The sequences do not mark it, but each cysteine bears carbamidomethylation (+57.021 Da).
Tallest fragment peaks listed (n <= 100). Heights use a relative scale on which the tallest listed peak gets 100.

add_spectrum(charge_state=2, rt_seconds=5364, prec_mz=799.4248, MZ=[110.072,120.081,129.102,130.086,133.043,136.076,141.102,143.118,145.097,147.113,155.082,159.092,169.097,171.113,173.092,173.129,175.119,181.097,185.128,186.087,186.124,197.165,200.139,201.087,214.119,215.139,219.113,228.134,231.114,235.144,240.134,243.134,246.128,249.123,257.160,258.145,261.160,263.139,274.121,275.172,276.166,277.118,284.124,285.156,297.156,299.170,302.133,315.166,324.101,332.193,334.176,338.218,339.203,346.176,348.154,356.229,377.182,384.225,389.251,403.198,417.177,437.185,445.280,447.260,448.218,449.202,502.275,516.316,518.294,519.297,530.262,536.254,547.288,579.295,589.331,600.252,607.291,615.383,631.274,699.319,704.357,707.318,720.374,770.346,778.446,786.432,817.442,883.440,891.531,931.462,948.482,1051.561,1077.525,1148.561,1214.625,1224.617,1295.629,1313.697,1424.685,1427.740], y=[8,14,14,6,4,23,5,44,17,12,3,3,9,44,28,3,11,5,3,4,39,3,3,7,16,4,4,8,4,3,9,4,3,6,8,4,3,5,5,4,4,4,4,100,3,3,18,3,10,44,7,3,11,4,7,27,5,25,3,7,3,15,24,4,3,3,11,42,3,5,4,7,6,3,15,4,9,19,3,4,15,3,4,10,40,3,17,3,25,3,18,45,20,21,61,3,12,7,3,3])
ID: GLNVYCIYVAIGQK
Conf.: firm
Mods: only the fixed ones
Formula: C73H116N18O20S
Monoisotopic mass: 1596.8334 Da
Error: +1.0 ppm
Intensity explained: 66%
Species: Myxococcus xanthus
Precursor neutral mass: 1596.835 Da
Peak labels:
y1-H2O: 129.102
y1-NH3: 130.086
immonium C(cam): 133.043
immonium Y: 136.076
a2: 143.118
y1: 147.113
b2: 171.113
int(AI): 185.128
int(GQ): 186.087
int(NV-CO): 186.124
int(LN-CO): 200.139
int(NV): 214.119
int(LN): 228.134
int(VY-CO): 235.144
int(CI-CO): 246.128
a3: 257.160
y2-NH3: 258.145
int(VY): 263.139
int(CI): 274.121
y2: 275.172
b3: 285.156
int(IGQ): 299.170
y3-NH3: 315.166
int(YC): 324.101
y3: 332.193
int(YVA): 334.176
a4: 356.229
int(NVY): 377.182
b4: 384.225
int(YCI): 437.185
y4: 445.280
int(IYVA): 447.260
y5: 516.316
a5: 519.297
b5-NH3: 530.262
int(VYCI): 536.254
b5: 547.288
int(YCIY): 600.252
y6: 615.383
b6: 707.318
y7: 778.446
y8: 891.531
y9: 1051.561
y10: 1214.625
y11: 1313.697
y12: 1427.740

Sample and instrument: Sample: Myxococcus xanthus DK 1622. Sample details: strain: DK1622 derivative. Digestion of the proteins employed trypsin. The mass spectrometer used for acquisition was Q Exactive.